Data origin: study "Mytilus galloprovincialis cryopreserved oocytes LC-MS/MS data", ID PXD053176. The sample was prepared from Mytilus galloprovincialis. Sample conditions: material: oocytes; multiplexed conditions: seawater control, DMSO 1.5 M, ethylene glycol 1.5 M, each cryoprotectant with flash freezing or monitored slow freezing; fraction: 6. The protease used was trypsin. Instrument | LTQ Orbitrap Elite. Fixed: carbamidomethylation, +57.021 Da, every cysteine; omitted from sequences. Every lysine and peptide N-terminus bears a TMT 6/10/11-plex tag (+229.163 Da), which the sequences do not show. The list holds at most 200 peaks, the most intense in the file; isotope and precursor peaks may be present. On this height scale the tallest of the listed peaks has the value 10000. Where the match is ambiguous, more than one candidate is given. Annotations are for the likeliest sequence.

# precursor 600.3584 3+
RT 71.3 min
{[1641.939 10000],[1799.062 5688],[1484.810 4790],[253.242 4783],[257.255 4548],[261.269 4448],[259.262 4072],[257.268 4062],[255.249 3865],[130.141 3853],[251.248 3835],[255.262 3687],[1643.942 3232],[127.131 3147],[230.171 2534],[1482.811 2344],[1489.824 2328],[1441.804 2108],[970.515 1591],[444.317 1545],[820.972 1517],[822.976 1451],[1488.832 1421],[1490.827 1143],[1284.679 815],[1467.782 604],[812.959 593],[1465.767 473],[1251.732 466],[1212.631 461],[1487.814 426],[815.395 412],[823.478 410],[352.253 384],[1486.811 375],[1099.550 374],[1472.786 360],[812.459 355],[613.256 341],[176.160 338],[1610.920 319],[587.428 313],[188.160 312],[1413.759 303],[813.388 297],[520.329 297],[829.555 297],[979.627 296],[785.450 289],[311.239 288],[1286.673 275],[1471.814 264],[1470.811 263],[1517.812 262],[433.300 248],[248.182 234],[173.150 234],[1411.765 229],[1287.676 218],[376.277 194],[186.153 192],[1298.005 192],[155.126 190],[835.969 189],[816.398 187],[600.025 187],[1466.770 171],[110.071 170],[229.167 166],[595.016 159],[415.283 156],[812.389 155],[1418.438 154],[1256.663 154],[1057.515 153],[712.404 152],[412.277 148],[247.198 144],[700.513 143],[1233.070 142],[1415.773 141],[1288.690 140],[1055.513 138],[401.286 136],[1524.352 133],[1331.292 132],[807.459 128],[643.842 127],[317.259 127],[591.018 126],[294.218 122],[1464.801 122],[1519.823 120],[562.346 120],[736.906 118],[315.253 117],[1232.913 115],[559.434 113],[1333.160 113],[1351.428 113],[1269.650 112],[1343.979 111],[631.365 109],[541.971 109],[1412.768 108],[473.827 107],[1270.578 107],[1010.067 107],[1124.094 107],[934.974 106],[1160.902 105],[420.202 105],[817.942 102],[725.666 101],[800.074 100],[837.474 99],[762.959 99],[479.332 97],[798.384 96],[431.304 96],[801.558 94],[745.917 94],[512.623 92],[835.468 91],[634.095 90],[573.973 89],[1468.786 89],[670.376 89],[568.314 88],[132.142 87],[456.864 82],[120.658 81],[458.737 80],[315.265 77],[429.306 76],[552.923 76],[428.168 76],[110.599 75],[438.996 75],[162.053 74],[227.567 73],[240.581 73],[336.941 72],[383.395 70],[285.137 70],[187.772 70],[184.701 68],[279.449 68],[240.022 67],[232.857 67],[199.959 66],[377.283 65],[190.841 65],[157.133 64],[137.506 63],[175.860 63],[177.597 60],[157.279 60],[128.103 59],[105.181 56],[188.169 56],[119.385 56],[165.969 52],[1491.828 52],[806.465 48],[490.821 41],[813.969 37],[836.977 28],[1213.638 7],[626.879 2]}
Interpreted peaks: no ion series assigned
Best hit: unknown
Neutral mass: 1798.053 Da